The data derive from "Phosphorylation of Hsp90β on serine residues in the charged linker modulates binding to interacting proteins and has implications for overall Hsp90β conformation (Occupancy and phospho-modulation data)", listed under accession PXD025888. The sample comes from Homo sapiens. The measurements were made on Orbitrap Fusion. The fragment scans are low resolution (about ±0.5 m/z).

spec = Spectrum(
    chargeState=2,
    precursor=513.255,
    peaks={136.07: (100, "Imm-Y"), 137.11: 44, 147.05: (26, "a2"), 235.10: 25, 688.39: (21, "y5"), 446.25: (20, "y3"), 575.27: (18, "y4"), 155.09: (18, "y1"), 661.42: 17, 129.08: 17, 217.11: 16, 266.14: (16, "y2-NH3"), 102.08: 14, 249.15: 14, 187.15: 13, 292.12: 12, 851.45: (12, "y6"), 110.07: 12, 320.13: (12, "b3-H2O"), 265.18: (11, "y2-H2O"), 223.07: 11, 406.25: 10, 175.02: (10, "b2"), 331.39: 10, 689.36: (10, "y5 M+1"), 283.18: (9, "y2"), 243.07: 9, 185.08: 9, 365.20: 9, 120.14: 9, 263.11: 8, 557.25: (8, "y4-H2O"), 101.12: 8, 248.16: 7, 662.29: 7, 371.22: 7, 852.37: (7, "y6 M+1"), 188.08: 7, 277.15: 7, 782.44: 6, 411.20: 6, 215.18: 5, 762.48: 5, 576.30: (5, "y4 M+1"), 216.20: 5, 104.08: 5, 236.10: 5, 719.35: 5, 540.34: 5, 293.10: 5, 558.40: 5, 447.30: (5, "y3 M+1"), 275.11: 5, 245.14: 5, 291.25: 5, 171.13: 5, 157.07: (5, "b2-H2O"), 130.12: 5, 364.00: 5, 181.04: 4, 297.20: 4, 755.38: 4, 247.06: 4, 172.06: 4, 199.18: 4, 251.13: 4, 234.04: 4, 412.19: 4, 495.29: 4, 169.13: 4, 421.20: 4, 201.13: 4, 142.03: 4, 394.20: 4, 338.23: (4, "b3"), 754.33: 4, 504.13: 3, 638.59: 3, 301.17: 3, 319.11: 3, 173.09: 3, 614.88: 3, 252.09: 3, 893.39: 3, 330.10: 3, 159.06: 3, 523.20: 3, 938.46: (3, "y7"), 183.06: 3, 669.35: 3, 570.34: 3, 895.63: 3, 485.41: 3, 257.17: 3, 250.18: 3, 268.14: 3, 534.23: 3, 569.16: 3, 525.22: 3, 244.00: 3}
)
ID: SSYLEYQK(+8.01)
Match confidence: almost certain, 99%
Elemental formula: C40[13C]6H68N8[15N]2O16 | Bonds covered: 7 of 7 | Source protein: Structural maintenance of chromosomes protein 2 (SMC2, O95347) | Taxon: Homo sapiens | Order not fixed by the main ion series: none